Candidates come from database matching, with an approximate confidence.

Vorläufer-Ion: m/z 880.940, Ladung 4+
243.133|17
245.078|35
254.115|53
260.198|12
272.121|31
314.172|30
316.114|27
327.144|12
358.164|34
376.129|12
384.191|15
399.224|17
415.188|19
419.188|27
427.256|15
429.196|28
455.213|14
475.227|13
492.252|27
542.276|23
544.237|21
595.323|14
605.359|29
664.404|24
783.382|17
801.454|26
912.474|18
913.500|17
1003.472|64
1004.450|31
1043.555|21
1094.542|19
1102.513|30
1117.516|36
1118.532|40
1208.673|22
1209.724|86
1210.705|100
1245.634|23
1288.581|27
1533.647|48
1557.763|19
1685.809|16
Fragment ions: 801.454 [y7], 664.404 [y6], 415.188 [b4], 1557.763 [y14-CH4SO], 260.198 [y2]
Rank 1: DLADELALVDVMEDKLKGEM(+15.99)MDLQHGSLFLK selected as M+1
Assignment confidence: tentative
Competing matches: DLADELALVDVMEDKLKGEMM(+15.99)DLQ(+0.98)HGSLFLK - doubtful
Precursor neutral mass: 3519.731 Da (M+1 peak)

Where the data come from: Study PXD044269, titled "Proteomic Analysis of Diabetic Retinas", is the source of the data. Sample from Mus musculus. The proteins had been digested by trypsin. Spectra were acquired on LTQ Orbitrap Velos.